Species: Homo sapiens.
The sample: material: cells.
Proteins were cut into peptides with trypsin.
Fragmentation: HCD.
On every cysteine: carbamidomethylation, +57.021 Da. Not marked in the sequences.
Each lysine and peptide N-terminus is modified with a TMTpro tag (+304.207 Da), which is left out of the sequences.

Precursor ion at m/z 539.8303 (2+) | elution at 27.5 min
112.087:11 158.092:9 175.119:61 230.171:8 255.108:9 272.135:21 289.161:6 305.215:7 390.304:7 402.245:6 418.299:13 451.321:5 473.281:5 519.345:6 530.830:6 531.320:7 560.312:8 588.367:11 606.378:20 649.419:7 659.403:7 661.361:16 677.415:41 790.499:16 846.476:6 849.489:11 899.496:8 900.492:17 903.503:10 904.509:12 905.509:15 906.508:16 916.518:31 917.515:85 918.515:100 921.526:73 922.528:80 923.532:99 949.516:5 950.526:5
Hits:
- LTSALNR (50%)
- ITSALNR (50%)
Leucine and isoleucine cannot be told apart here.
Peak labels (top candidate):
112.087 11 immonium R-17
158.092 9 y1-17
175.119 61 y1
230.171 8 n/a
255.108 9 n/a
272.135 21 y2-17
289.161 6 y2
305.215 7 cleaved tag
390.304 7 a1
402.245 6 y3
418.299 13 b1
451.321 5 n/a
473.281 5 y4
519.345 6 b2
530.830 6 n/a
531.320 7 p-17^2
560.312 8 y5
588.367 11 b3-18
606.378 20 b3
649.419 7 a4
659.403 7 b4-18
661.361 16 y6
677.415 41 b4
790.499 16 b5
846.476 6 n/a
849.489 11 n/a
899.496 8 n/a
900.492 17 n/a
903.503 10 n/a
904.509 12 n/a
905.509 15 n/a
906.508 16 n/a
916.518 31 n/a
917.515 85 n/a
918.515 100 n/a
921.526 73 n/a
922.528 80 n/a
923.532 99 n/a
949.516 5 n/a
950.526 5 n/a